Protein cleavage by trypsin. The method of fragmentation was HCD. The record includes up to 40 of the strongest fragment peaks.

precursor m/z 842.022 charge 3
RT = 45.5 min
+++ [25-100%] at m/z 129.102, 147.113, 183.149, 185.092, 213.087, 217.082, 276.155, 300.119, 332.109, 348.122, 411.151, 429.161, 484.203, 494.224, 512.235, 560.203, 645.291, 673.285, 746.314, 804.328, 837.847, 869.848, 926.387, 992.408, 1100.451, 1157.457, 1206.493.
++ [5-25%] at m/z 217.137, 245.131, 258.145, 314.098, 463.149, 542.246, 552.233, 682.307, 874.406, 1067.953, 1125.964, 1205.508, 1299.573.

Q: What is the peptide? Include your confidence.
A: IPDSEMLMDEGTSDEKGHM(+15.99)EEK
Conf.: 0.99

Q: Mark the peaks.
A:
- y1-H2O+, 129.10
- y1+, 147.11
- a2+, 183.15
- y2-H2O+, 258.15
- y2+, 276.16
- internal PDS, 300.12
- internal DSE-H2O, 314.10
- internal DSE, 332.11
- internal SEM, 348.12
- internal PDSE, 429.16
- internal DSEM, 463.15
- b5+, 542.25
- y4+, 552.23
- internal PDSEM, 560.20
- a6+, 645.29
- b6+, 673.29
- y6+, 746.31
- y14++, 804.33
- y15-CH4SO++, 837.85
- y15++, 869.85
- y7+, 874.41
- y16++, 926.39
- y20++, 1157.46
- y10+, 1205.51
- y12-CH4SO+, 1299.57

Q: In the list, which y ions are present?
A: y1, y2, y4, y6, y7, y10, y14, y15, y16 and y20.

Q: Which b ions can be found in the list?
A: b5 and b6.